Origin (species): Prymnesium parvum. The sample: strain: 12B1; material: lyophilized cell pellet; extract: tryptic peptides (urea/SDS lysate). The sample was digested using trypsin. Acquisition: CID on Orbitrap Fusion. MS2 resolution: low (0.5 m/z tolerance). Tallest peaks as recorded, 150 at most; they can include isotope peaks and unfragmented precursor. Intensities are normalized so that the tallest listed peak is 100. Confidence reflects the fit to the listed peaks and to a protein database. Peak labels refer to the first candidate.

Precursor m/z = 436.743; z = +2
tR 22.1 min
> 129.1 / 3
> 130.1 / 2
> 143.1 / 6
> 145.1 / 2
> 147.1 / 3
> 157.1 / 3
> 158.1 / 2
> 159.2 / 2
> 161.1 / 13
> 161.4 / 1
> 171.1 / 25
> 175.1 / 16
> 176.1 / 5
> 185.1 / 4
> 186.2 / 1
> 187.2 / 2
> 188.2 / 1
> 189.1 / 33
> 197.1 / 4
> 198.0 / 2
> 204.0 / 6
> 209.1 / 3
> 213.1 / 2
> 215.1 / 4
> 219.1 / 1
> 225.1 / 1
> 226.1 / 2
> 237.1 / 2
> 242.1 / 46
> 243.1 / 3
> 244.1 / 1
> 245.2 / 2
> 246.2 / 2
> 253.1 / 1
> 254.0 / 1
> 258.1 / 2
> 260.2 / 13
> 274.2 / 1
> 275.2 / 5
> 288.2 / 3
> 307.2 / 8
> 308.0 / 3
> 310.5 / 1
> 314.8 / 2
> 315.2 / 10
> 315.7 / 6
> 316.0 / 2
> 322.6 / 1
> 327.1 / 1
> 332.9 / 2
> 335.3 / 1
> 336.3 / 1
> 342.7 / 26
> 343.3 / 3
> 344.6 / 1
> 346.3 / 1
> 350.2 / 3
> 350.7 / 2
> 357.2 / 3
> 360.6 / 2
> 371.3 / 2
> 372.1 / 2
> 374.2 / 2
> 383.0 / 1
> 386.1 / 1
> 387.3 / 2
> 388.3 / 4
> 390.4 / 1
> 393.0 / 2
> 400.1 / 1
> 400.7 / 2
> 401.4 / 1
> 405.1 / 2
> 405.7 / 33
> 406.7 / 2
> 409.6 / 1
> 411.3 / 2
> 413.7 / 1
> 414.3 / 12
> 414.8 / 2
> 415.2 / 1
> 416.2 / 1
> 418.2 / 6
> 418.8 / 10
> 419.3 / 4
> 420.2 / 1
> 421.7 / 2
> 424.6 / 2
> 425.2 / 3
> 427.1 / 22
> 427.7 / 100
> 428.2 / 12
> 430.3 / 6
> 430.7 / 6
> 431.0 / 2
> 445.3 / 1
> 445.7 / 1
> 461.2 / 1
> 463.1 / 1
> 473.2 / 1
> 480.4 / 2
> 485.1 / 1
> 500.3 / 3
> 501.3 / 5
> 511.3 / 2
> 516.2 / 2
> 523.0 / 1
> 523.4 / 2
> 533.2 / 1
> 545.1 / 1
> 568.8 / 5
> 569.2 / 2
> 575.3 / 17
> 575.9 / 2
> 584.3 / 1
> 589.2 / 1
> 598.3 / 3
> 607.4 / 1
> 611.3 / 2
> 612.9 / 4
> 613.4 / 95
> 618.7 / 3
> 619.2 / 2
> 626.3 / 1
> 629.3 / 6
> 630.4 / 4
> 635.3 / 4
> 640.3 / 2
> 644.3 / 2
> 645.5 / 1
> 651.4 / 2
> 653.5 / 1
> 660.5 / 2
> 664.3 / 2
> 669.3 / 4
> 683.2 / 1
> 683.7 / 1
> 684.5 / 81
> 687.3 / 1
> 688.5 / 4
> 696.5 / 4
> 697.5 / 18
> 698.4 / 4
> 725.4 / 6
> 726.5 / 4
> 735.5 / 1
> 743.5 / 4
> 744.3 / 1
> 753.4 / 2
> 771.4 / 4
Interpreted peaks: 129.1 y1-18 | 147.1 y1 | 161.1 a2 | 171.1 b2-18 | 187.2 y2-17 | 189.1 b2 | 242.1 b3-18 | 260.2 b3 | 275.2 y3 | 342.7 y7^2+ | 357.2 b4 | 388.3 y4 | 427.7 precursor-18^2+ | 516.2 y5 | 598.3 b6 | 613.4 y6 | 669.3 b7 | 684.5 y7 | 771.4 y8
Peptide call: TSAPQLAGK
How sure: 0.99
Modified residues: none
Molecular formula: C37H65N11O13
Intensity explained: 52%
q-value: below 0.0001
Protein match: peptidylprolyl isomerase (AB1Y20_015325, A0AB34K159)
Organism: Prymnesium parvum
Observed mass: 871.471 Da
Stretches of unproven order: none